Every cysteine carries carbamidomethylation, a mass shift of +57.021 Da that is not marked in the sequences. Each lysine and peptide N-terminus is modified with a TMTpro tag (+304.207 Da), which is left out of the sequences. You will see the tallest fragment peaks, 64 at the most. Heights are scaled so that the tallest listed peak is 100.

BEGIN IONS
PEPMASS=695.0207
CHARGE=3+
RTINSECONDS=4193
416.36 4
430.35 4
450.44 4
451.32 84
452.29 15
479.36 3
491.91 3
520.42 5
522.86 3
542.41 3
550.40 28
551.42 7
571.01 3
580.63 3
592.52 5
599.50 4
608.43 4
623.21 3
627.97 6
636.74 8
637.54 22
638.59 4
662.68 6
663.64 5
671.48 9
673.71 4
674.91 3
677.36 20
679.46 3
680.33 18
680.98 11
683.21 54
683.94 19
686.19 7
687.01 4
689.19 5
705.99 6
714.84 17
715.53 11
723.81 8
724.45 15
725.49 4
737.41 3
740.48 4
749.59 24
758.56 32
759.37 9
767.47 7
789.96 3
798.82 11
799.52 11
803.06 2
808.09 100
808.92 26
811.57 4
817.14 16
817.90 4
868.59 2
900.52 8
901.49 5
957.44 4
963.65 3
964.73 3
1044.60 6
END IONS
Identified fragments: 808.09 b17-H2O^2 | 451.32 y1 | 758.56 b16-H2O^2 | 550.40 y2 | 637.54 y3 | 680.33 b5 or b14^2 | 714.84 b15-H2O^2 | 817.14 b17^2 | 452.29 y1 iso1 | 724.45 y4 | 671.48 b14-H2O^2 | 723.81 b15^2 | 900.52 b7 | 1044.60 b9 | 520.42 y9^2 | 901.49 b7 iso1 | 638.59 y3 iso1 | 725.49 y4 iso1 | 811.57 y5 | 957.44 b8 | 737.41 b6 | 479.36 b2 | 803.06 y16^2 | 868.59 y6
Match: SSSGGGYGSGGGGSSSVK
ID confidence: secure, 99%
Theoretical neutral mass: 2082.0475 Da; Precursor mass error: -3.5 ppm; Bond coverage: 11 of 17; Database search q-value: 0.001; Protein match: Keratin, type II cytoskeletal 2 epidermal (KRT2, P35908); Cleavage: one end was not made by the enzyme

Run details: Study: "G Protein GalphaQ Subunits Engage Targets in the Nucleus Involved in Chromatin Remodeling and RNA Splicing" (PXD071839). In terms of species, the sample is from Homo sapiens. Conditions of this sample: strain: HEK293A; material: cells; extract: streptavidin pulldown of biotinylated proteins; multiplexed conditions: Galphaq(Q209L)-TurboID, Galphaq(wild type)-TurboID, TurboID-CaaX control. Enzyme: trypsin. Instrument = Orbitrap Fusion; fragmentation = CID. MS2 resolution: low (0.5 m/z tolerance).